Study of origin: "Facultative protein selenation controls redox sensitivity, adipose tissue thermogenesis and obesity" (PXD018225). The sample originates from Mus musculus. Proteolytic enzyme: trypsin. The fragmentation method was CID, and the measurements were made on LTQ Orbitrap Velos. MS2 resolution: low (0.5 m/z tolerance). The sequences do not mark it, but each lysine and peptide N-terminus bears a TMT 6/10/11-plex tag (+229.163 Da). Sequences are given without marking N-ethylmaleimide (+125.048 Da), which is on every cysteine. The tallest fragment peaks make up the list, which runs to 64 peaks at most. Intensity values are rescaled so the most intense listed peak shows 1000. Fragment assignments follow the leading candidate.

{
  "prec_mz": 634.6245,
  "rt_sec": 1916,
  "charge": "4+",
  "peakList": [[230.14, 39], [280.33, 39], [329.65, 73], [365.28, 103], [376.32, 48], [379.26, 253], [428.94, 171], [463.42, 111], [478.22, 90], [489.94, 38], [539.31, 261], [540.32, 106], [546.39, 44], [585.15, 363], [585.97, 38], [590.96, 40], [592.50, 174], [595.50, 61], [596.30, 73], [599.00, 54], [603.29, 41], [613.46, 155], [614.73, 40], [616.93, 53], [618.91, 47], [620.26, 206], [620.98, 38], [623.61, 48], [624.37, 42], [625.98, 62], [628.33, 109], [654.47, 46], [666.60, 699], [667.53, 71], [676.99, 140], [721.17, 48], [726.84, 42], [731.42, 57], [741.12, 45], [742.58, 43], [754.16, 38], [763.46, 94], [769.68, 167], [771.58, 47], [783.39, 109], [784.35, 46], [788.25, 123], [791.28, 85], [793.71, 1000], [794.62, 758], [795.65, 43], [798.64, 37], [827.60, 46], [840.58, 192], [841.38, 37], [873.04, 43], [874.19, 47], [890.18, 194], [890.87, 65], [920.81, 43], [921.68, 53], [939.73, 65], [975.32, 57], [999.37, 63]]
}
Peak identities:
376.32 y1 +K
539.31 y2 +Y
654.47 y3 +D
783.39 y4 +E
676.99 y7++ +PKD
791.28 y8++ +C
840.58 y9++ +V
890.18 y10++ +V
939.73 y11++ +V
379.26 b3++ +KAV
428.94 b4++ +V
478.22 b5++ +V
592.50 b6++ +C
585.15 b9+++ +PKD
666.60 b11+++ +ED
628.33 y6++ or b10+++
540.32 y2 iso1
784.35 y4 iso1
Match: KAVVVCPKDEDYK
Certainty: 0.99
Also possible: nothing close
Molecular formula: C104[13C]16H195N21[15N]4O31S | Precursor mass error: +3.9 ppm | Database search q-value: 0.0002 | Species: Mus musculus | Precursor neutral mass: 2534.469 Da